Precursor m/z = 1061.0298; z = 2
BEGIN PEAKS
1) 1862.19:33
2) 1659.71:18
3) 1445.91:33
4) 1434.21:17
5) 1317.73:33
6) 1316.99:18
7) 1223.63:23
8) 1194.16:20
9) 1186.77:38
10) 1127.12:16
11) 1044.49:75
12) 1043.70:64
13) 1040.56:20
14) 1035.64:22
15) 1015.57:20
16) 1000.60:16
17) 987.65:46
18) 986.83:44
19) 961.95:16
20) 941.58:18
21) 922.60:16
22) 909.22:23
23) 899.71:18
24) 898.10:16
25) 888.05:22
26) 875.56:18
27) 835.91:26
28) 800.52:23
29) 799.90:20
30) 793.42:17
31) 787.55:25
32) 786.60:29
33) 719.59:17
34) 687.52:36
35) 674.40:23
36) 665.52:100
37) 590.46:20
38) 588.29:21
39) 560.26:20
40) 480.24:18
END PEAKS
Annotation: {"786.60": "y7", "899.71": "y8 +I", "986.83": "y9 +S", "1186.77": "y11 +EA", "987.65": "y19²⁺", "590.46": "b6", "1040.56": "y10-NH3", "1317.73": "b13-H2O", "1659.71": "y15 or b16-NH3"}
Peptide candidates:
1) FLSGGQSEEEASINLNAINK (90%)
Error: +3.0 ppm | Bonds covered: 6 of 19 | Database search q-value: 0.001 | From protein: Fructose-bisphosphate aldolase A (ALDOA, P04075) | Protein positions: 270-289 | Species: Homo sapiens | Observed mass: 2120.045 Da

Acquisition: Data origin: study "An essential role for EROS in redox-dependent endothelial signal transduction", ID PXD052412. Sample organism: Homo sapiens. The sample: strain: HUVEC; material: cells. The proteins had been digested by trypsin. Instrument and fragmentation method: LTQ Orbitrap Elite, CID. Fragment m/z values are accurate only to about 0.5.